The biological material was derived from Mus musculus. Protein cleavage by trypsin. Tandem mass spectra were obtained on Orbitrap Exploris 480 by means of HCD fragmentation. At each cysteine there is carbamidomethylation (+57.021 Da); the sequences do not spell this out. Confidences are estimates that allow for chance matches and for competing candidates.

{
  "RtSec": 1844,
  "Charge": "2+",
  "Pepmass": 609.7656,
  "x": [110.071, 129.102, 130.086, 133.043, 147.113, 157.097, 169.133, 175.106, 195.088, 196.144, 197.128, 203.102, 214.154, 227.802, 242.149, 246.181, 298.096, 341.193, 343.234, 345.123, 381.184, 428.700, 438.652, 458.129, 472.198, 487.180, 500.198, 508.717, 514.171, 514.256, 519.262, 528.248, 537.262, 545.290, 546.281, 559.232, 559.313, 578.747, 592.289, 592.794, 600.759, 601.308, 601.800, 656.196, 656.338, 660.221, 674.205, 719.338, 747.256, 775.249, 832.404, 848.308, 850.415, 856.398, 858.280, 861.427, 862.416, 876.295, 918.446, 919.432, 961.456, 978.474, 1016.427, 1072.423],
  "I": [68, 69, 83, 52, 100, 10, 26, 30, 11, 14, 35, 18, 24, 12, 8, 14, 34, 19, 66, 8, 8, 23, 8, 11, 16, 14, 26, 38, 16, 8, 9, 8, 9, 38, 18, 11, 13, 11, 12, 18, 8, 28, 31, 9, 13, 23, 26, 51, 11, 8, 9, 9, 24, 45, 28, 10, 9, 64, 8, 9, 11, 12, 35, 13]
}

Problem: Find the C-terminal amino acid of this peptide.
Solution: Lysine, written K.

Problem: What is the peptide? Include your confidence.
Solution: TTCHCSEPVK
Confidence: near certain, 99%
Close rivals: none in contention

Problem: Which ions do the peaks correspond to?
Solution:
- y1, 147.113
- y2, 246.181
- y3, 343.234
- y5, 559.313
- y6, 719.338
- y7, 856.398
- y7++, 428.700
- y8, 1016.427
- y8++, 508.717
- b2, 203.102
- b4, 500.198
- b5, 660.221
- b6, 747.256
- b7, 876.295
- b7++, 438.652
- b8++, 487.180
- b9, 1072.423
- y1-H2O, 129.102
- y1-NH3, 130.086
- b3-H2O, 345.123
- b7-H2O, 858.280
- a2, 175.106
- a4, 472.198
- p-H2O++, 600.759
- int(PV-CO), 169.133
- int(PV), 197.128
- int(CH), 298.096
- int(CHC), 458.129
- int(HCSE), 514.171
- imm H, 110.071
- imm C(cam), 133.043

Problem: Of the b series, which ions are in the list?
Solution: b2, b4, b5, b6, b7, b8 and b9.

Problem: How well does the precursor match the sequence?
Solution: The error is -0.2 ppm, given a calculated m/z of 609.7657.

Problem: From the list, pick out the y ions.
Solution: y1, y2, y3, y5, y6, y7 and y8.

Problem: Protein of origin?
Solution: Processing of 1, ribonuclease P/MRP family, (S. cerevisiae) (Pop1, Q8K205), residues 345 to 354.